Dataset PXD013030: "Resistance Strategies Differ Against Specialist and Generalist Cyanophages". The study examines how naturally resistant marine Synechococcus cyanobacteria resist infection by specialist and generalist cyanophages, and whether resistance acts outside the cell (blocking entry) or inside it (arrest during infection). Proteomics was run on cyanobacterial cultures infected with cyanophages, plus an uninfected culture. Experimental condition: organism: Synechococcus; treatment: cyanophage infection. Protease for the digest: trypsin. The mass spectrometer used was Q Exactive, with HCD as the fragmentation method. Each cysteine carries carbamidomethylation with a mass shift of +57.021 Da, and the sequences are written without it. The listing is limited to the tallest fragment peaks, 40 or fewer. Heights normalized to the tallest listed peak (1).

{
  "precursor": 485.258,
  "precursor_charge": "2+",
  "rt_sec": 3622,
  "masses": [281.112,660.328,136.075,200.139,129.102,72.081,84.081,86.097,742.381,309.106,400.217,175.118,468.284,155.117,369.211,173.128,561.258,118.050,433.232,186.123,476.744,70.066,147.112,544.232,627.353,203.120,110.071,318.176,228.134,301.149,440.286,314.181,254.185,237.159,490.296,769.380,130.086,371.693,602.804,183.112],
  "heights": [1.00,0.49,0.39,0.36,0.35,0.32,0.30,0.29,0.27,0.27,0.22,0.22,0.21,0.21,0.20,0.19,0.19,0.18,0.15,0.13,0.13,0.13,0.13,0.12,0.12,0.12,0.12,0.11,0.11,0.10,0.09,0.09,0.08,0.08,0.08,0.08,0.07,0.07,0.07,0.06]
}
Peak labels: 86.097 = imm L/I, 110.071 = imm H, 175.118 = y1, 200.139 = a2, 228.134 = b2, 314.181 = y5²⁺, 371.693 = y6²⁺, 476.744 = p-NH3²⁺, 490.296 = y4, 627.353 = y5, 742.381 = y6
Assignment: NIDHTTLR [near certain]
PTMs: none; Molecular formula: C40H68N14O14; Calculated mass: 968.5039 Da; Bonds covered: 4 of 7; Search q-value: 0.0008; Precursor neutral mass: 968.501 Da; Order not fixed by the main ion series: N1-I2, T5-L7